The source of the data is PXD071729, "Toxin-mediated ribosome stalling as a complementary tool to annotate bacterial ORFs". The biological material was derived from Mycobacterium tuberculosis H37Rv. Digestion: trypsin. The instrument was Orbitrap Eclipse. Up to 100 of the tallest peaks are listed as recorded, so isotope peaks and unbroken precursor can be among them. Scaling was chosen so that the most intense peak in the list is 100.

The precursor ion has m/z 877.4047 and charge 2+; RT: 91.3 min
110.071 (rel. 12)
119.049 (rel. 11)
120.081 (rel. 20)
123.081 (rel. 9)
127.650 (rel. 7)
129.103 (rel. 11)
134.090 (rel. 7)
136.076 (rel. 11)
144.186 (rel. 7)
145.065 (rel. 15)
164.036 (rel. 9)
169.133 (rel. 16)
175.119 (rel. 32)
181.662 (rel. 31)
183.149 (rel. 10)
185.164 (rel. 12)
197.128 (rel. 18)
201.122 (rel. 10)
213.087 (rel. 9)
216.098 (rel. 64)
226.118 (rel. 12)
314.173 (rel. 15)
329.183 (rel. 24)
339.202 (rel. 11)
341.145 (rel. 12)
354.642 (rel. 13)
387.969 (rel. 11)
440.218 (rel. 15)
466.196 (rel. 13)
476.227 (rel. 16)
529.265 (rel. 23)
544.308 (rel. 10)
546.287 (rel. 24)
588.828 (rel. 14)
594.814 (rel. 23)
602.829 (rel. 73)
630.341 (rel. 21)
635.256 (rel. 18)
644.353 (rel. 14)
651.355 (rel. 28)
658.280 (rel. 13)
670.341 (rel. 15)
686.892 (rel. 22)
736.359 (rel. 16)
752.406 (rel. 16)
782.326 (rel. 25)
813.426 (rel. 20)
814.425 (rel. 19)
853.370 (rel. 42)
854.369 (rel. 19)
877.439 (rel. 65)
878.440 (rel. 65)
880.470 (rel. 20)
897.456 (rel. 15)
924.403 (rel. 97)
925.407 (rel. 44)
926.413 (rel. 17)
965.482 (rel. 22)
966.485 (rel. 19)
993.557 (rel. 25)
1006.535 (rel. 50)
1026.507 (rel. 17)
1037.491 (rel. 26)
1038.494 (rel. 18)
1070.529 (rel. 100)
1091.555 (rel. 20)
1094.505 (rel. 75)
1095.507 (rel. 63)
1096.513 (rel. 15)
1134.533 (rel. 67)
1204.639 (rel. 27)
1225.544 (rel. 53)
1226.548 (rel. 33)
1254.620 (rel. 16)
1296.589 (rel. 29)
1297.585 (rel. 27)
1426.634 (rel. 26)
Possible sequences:
* SQIEAMGIAAFNDAC(+57.02)R, 0.99
Mods: carbamidomethylation on C15 | Formula: C72H116N22O25S2 | Calculated mass: 1752.7923 Da | Bonds covered: 11 of 15 | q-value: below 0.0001 | Protein's organism: Mycobacterium tuberculosis | Precursor neutral mass: 1752.795 Da | Residues whose order the peaks leave open: S1-Q2, N12-C15
Annotation: 175.12 y1 | 635.26 y5 | 782.33 y6 | 853.37 y7 | 924.40 y8 | 1037.49 y9 | 1094.51 y10 | 1225.54 y11 | 1296.59 y12 | 216.10 b2 | 329.18 b3 | 529.27 b5 | 440.22 b4-H2O | 314.17 internal-IEA | 120.08 Imm-F | 854.37 y7 isotope | 925.41 y8 isotope | 926.41 y8 2nd isotope | 1038.49 y9 isotope | 1095.51 y10 isotope | 1096.51 y10 2nd isotope | 1226.55 y11 isotope | 1297.59 y12 isotope